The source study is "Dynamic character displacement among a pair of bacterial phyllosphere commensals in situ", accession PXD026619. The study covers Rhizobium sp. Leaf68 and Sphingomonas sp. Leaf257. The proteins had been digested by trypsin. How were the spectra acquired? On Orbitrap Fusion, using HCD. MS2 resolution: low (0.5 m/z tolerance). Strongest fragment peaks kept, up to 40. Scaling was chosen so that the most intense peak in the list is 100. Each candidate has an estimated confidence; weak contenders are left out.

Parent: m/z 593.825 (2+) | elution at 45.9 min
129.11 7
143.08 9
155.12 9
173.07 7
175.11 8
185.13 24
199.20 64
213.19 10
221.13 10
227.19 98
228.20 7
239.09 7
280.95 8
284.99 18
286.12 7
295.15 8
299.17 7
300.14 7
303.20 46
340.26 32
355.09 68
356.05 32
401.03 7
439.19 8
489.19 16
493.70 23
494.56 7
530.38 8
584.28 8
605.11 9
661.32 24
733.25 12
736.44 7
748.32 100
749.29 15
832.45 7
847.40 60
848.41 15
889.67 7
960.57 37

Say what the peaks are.
y_1 +R at 175.11, y_2 +Q at 303.20, y_4 +AD at 489.19, y_6 +GD at 661.32, y_7 +S at 748.32, y_8 +V at 847.40, y_9 +I at 960.57, b_2 +LL at 227.19, b_3 +I at 340.26, b_4 +V at 439.19, a_2 at 199.20, y_7 M+1 at 749.29, y_8 M+1 at 848.41

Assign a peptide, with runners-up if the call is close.
LLIVSGDADQR - 99%

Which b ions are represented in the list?
b2, b3 and b4.

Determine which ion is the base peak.
What appears at m/z 748.32 is y_7, namely the last 7 residues (SGDADQR), charge 1+.

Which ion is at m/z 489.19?
m/z 489.19 is y_4: the last 4 residues (ADQR), charge 1+.

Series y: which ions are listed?
y1, y2, y4, y6, y7, y8 and y9.